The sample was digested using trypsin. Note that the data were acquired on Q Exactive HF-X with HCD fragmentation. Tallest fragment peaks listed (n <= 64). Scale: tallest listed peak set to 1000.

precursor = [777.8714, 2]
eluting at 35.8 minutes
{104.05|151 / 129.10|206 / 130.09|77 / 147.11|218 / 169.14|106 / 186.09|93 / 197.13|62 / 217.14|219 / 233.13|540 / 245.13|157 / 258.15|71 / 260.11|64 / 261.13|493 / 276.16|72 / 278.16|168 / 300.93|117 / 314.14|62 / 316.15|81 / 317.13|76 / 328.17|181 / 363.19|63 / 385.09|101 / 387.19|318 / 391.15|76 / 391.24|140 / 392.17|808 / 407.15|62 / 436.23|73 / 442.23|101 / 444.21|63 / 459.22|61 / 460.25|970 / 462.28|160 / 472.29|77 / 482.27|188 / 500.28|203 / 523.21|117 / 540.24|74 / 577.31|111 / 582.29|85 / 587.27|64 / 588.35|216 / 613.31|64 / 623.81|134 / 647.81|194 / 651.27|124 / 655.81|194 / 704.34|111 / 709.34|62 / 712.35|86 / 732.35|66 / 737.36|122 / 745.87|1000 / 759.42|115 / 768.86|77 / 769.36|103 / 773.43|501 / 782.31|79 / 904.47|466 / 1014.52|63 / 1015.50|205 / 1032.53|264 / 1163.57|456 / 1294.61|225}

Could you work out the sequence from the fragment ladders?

Neutral mass 1553.728 Da (precursor m/z 777.8714, 2+).

With water plus a proton (19.018) as the starting point, the y ladder from the C-terminus reads:
y1 147.11: +128.09 = K
y2 276.16: +129.05 = E
y3 363.19: +87.03 = S
y4 460.25: +97.06 = P
y5 588.35: +128.10 = K
y7 773.43: +185.08 = a gap that may be A + N, or G + Q (this step gives no order)
y8 904.47: +131.04 = M
y9 1032.53: +128.06 = Q
y10 1163.57: +131.04 = M
y11 1294.61: +131.04 = M
Taking the last y ion from MH+ leaves 260.13 = a gap that may be L/I + M(+15.99), or P + Y (this step gives no order)

In the b series, reading runs from the N-terminus and begins at a proton (1.007):
b2 261.13: +260.12 = a gap that may be L/I + M(+15.99), or P + Y (this step gives no order)
b3 392.17: +131.04 = M
b4 523.21: +131.04 = M
b5 651.27: +128.06 = Q
b6 782.31: +131.04 = M

These steps get as far as [260.12 Da]MMQM[185.08 Da]KPSEK, leaving the gaps open.

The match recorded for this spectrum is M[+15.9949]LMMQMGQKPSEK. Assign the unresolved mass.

M[+15.9949]L accounts for the 260.12 gap (calc. 260.119).
GQ accounts for the 185.08 gap (calc. 185.080).
Calculated mass 1553.707 Da; observed 1553.728 Da.

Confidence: 0.85
Runners-up: MLM[+15.9949]MQMGQKPSEK (0.10)
Peak identities (best match): 745.87 prec-CH4SO++; 460.25 y4; 392.17 b3; 233.13 a2; 773.43 y7; 261.13 b2; 904.47 y8; 1163.57 y10; 1032.53 y9; 1294.61 y11; 217.14 int LM-CO; 147.11 y1; 588.35 y5; 129.10 y1-H2O; 1015.50 y9-NH3; 647.81 y11++; 328.17 b3-CH4SO; 245.13 int LM; 104.05 Imm-M; 651.27 b5; 523.21 b4; 769.36 prec-NH3++; 442.23 y4-H2O; 186.09 int GQ; 582.29 y10++; 782.31 b6; 130.09 y1-NH3; 768.86 prec-H2O++; 391.15 int MMQ; 317.13 int QMG; 276.16 y2; 258.15 y2-H2O; 260.11 int MQ; 587.27 b5-CH4SO; 1014.52 y9-H2O; 363.19 y3; 314.14 int PSE; 197.13 b2-CH4SO; 459.22 b4-CH4SO